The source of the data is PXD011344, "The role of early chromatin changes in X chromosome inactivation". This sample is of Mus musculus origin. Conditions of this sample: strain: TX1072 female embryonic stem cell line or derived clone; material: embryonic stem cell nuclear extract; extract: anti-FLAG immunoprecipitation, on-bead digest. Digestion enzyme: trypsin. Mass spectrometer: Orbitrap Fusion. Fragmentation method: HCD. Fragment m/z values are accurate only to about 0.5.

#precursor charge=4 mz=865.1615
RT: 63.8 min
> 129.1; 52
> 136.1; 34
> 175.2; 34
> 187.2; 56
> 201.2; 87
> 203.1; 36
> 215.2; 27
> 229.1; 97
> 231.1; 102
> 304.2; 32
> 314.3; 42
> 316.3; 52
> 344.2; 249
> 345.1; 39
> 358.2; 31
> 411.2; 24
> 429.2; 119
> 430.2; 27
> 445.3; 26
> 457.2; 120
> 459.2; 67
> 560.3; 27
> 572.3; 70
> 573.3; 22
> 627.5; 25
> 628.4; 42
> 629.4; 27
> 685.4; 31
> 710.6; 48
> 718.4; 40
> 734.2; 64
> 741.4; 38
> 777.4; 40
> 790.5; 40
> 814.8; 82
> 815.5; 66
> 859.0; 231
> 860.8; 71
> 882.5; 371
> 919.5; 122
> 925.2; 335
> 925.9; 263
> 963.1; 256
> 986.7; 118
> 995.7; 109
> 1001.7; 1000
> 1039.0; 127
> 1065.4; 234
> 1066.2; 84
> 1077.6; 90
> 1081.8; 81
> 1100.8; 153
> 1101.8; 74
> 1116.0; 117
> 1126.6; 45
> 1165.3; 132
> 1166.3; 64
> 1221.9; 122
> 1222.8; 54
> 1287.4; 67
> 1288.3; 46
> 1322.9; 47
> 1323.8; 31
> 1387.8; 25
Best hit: (+42.01)-ADDIDIEAMLEAPYKKDENKLNSANGHEER
Confidence: confident
Also possible: none in contention
Molecular formula: C145H229N41O55S
Theoretical neutral mass: 3456.6103 Da
Bond coverage: 17 of 29
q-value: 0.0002
Assigned peaks: 175.2: y1, 304.2: y2, 627.5: y5, 314.3: y5++, 741.4: y6, 1126.6: y10, 1065.4: y18++, 710.6: y18+++, 1100.8: y19++, 734.2: y19+++, 1165.3: y20++, 1221.9: y21++, 1287.4: y22++, 1322.9: y23++, 925.2: y24+++, 963.1: y25+++, 1039.0: y27+++, 1077.6: y28+++, 1116.0: y29+++, 229.1: b2, 344.2: b3, 457.2: b4, 572.3: b5, 685.4: b6, 201.2: a2, 316.3: a3, 429.2: a4, 882.5: y23+++ or y8-NH3, 860.8: p-H2O++++, 136.1: imm(Y), 573.3: b5 13C